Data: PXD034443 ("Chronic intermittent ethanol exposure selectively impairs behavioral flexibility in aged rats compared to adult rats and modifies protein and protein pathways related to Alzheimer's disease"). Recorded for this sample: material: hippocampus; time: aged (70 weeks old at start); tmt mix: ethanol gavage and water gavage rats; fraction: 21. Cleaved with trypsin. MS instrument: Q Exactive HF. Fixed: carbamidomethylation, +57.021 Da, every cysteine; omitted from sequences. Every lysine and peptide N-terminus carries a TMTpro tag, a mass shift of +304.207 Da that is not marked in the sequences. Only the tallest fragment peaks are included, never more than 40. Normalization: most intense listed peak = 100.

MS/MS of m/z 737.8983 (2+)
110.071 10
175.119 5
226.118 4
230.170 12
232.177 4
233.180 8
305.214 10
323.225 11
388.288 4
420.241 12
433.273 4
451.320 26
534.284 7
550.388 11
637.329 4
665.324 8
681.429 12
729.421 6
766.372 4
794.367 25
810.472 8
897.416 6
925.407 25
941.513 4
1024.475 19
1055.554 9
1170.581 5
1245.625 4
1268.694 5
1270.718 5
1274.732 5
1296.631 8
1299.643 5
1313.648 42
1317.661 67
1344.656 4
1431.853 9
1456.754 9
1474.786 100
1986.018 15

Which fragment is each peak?
451.32 = y1 +K; 550.39 = y2 +V; 681.43 = y3 +M; 810.47 = y4 +E; 941.51 = y5 +M; 1055.55 = y6 +N; 420.24 = b1 +D; 534.28 = b2 +N; 665.32 = b3 +M; 794.37 = b4 +E; 925.41 = b5 +M; 1024.48 = b6 +V; 637.33 = a3; 766.37 = a4; 897.42 = a5; 1474.79 = prec; 305.21 = tag ion

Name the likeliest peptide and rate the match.
DNMEMVK - high

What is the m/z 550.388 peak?
Assignment for m/z 550.388: y2, i.e. the last 2 residues (VK), charge 1+.

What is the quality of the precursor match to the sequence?
Calculated m/z: 737.8981; error: +0.3 ppm.

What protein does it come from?
85/88 kDa calcium-independent phospholipase A2 (Pla2g6, P97570), residues 361 to 367.